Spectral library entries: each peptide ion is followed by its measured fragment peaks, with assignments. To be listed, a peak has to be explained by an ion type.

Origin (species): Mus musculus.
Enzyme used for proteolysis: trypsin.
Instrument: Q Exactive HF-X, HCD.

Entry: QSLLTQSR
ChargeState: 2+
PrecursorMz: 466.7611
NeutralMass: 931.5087
mz	I	label
74.061	91	imm. T
84.045	215	imm. Q-NH3
86.097	1000	imm. L/I
175.119	524	y1
216.098	61	b2
311.172	53	b3-H2O
390.209	86	y3
457.757	317	parent-H2O²⁺
491.256	348	y4
604.342	162	y5
717.425	100	y6
//
Confidence in the match: very strong

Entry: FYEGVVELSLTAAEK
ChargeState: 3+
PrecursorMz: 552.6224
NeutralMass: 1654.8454
mz	I	label
120.081	1000	imm. F
129.102	260	y1-H2O
136.076	481	imm. Y
147.113	238	y1
173.129	200	internal-LS-CO
201.123	165	internal-LS
229.118	156	internal-VE
258.144	222	y2-H2O
283.144	337	a2
311.139	146	b2
347.192	185	y3
350.135	78	internal-YEG
418.229	221	y4
440.177	57	b3
449.202	58	internal-YEGV
497.202	90	b4
519.277	491	y5
568.276	158	a5
596.270	167	b5
632.364	283	y6
695.345	72	b6
701.384	62	y7-H2O
719.394	566	y7
824.378	66	b7
832.478	173	y8
943.504	51	y9-H2O
961.523	78	y9
//
Confidence in the match: very strong